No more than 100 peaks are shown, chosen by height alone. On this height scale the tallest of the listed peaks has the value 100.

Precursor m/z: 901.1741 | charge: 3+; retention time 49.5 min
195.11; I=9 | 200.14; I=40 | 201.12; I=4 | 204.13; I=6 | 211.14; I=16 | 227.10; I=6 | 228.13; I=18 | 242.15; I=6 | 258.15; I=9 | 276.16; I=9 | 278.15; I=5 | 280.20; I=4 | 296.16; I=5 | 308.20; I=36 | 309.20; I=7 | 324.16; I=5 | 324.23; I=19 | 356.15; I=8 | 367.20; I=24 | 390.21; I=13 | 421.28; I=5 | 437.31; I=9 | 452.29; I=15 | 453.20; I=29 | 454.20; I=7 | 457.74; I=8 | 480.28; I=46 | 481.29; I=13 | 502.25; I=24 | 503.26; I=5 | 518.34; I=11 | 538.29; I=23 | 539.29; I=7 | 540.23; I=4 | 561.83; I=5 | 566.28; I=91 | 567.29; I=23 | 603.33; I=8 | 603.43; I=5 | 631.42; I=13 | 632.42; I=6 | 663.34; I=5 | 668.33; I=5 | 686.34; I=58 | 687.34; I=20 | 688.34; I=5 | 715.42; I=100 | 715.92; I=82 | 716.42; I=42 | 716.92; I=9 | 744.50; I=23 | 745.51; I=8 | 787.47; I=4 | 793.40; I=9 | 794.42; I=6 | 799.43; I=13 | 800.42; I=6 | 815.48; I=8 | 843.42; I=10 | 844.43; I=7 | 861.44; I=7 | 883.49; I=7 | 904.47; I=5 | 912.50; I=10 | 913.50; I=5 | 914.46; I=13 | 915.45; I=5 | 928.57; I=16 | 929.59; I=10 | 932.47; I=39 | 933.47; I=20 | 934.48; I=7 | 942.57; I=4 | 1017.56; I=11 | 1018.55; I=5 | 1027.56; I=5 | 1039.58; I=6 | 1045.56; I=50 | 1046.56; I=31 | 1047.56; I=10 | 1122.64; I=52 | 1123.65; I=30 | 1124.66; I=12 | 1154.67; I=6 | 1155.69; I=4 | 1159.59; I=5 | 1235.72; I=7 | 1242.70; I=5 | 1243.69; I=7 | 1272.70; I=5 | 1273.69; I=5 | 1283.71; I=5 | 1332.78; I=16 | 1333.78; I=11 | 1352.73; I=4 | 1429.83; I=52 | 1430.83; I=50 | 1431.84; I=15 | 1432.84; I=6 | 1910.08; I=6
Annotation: y_2 276.16, y_4 502.25, y_6 686.34, y_7 799.43, y_8 912.50, y_10 1122.64, y_10 2+ 561.83, y_11 1235.72, y_12 1332.78, y_13 1429.83, y_13 2+ 715.42, b_2 228.13, b_7 793.40, b_11 1159.59, b_12 1272.70, y_2-H2O 258.15, y_6-H2O 668.33, a_2 200.14, int(PPT-H2O) 278.15, int(PPT) 296.16, int(IPP) 308.20, int(PPE) 324.16, int(IPL) 324.23, int(PEE) 356.15, int(PPTA) 367.20, int(IPPI) 421.28, int(IPLL) 437.31, int(PPEE) 453.20, int(PPTAI) 480.28, int(PPIPL) 518.34, int(PSPEE) 540.23, int(PPEEI) 566.28, int(PPIPLL) 631.42, int(PPEEIP) 663.34, int(IPP) M+1 309.20, int(PPEE) M+1 454.20, int(PPTAI) M+1 481.29, y_4 M+1 503.26, int(PPEEI) M+1 567.29, int(PPIPLL) M+1 632.42, y_6 M+1 687.34, y_6 M+2 688.34, y_13 2+ M+1 715.92, y_7 M+1 800.42, y_8 M+1 913.50, y_10 M+1 1123.65, y_10 M+2 1124.66, b_12 M+1 1273.69, y_12 M+1 1333.78, y_13 M+1 1430.83, y_13 M+2 1431.84, y_13 M+3 1432.84
Proposed sequence: [Carbamidomethyl]-AVPPEEIPPTAIPPIPLLLPSPEEK
Posterior probability: 0.70
Observed mass: 2700.500 Da

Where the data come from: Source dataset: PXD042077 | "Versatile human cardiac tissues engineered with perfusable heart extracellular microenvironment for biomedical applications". Species sampled: Sus scrofa domesticus. Recorded for this sample: material: decellularized heart extracellular matrix hydrogel. Enzyme: trypsin. How were the spectra acquired? On Q Exactive HF, using HCD.